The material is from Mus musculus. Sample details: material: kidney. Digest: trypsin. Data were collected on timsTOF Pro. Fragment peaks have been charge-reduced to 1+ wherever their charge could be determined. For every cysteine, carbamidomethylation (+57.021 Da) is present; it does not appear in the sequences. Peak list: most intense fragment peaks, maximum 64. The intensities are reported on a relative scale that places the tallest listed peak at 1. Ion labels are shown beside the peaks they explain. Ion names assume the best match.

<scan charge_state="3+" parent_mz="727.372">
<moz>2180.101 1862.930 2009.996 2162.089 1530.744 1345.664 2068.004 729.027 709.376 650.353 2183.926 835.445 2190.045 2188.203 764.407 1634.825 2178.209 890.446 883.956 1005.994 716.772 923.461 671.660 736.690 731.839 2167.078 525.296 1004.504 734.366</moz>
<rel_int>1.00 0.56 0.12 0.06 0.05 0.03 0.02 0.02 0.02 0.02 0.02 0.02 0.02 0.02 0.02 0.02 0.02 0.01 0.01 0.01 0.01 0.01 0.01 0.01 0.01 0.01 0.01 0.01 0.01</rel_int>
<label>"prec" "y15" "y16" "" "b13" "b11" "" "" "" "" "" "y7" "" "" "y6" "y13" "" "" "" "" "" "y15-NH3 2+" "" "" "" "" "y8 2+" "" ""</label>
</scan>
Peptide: LGFPMYAHVDK[hydroxyisobutyryl]ANFTVQR, probability 40%